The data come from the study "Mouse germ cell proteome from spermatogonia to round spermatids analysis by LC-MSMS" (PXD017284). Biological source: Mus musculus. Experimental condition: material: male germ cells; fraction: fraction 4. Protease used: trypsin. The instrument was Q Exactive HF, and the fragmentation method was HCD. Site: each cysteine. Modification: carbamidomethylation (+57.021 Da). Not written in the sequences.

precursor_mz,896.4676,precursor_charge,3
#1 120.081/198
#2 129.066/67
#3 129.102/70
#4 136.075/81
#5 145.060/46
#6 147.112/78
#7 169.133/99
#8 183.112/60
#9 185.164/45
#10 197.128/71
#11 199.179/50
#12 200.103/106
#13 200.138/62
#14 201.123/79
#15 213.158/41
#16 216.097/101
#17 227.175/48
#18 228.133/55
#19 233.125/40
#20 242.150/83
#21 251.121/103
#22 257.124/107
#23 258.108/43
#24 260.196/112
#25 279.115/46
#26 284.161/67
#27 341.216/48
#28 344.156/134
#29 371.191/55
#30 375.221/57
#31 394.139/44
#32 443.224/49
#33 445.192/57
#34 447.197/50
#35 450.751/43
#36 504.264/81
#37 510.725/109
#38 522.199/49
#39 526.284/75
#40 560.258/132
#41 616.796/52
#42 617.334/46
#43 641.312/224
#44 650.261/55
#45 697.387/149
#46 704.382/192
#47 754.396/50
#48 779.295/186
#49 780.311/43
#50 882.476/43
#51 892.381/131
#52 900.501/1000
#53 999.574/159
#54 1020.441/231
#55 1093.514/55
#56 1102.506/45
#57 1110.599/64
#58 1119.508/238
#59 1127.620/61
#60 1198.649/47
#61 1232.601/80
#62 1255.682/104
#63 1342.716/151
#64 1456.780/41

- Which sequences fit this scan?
  MFDQQEIQVLISGAQVPVSLEDLK - 99%

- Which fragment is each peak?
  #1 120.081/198 [immonium F]
#2 129.066/67 [int(GA)]
#3 129.102/70 [y1-H2O]
#4 136.075/81 [unassigned]
#5 145.060/46 [int(SG)]
#6 147.112/78 [y1]
#7 169.133/99 [int(VP-CO)]
#8 183.112/60 [int(IS-H2O)]
#9 185.164/45 [int(VL-CO)]
#10 197.128/71 [int(VP)]
#11 199.179/50 [int(LI-CO)]
#12 200.103/106 [int(AQ)]
#13 200.138/62 [int(QV-CO)]
#14 201.123/79 [int(IS)]
#15 213.158/41 [int(VL)]
#16 216.097/101 [int(SGA)]
#17 227.175/48 [int(LI)]
#18 228.133/55 [int(QV)]
#19 233.125/40 [unassigned]
#20 242.150/83 [int(IQ)]
#21 251.121/103 [a2]
#22 257.124/107 [int(QQ)]
#23 258.108/43 [int(QE)]
#24 260.196/112 [y2]
#25 279.115/46 [b2]
#26 284.161/67 [int(PVS)]
#27 341.216/48 [int(IQV)]
#28 344.156/134 [int(SGAQ)]
#29 371.191/55 [int(QEI)]
#30 375.221/57 [y3]
#31 394.139/44 [b3]
#32 443.224/49 [unassigned]
#33 445.192/57 [int(SLED)]
#34 447.197/50 [unassigned]
#35 450.751/43 [y8^2]
#36 504.264/81 [y4]
#37 510.725/109 [unassigned]
#38 522.199/49 [b4]
#39 526.284/75 [int(PVSLE)]
#40 560.258/132 [unassigned]
#41 616.796/52 [unassigned]
#42 617.334/46 [unassigned]
#43 641.312/224 [int(PVSLED)]
#44 650.261/55 [b5]
#45 697.387/149 [unassigned]
#46 704.382/192 [y6]
#47 754.396/50 [unassigned]
#48 779.295/186 [b6]
#49 780.311/43 [unassigned]
#50 882.476/43 [y8-H2O]
#51 892.381/131 [b7]
#52 900.501/1000 [y8]
#53 999.574/159 [y9]
#54 1020.441/231 [b8]
#55 1093.514/55 [unassigned]
#56 1102.506/45 [unassigned]
#57 1110.599/64 [y10-NH3]
#58 1119.508/238 [b9]
#59 1127.620/61 [y10]
#60 1198.649/47 [y11]
#61 1232.601/80 [b10]
#62 1255.682/104 [y12]
#63 1342.716/151 [y13]
#64 1456.780/41 [unassigned]

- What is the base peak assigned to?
  m/z 900.501, ion y8, the last 8 residues (PVSLEDLK), charge 1+.